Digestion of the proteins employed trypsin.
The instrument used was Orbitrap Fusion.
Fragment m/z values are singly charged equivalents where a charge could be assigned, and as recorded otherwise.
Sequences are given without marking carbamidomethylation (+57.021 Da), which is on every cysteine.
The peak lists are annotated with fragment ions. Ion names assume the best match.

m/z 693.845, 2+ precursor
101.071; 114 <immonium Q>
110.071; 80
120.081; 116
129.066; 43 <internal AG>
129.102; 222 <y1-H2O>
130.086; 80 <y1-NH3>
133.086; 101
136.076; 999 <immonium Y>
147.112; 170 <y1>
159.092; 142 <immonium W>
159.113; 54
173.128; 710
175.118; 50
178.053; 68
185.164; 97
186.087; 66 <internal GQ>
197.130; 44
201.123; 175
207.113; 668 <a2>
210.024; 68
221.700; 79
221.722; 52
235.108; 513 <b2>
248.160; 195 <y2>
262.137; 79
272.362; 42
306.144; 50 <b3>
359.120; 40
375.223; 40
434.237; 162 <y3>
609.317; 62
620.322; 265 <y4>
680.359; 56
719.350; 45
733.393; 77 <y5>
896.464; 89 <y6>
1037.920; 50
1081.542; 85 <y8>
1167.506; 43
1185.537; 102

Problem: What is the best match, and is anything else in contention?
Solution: YAAGQYIWWTK, 0.99

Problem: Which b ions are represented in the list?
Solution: b2 and b3.

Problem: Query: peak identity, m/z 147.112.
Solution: m/z: 147.112 | Ion: y1 | Description: the last residue (K), charge 1+

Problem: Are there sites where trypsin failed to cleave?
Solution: Count: 0.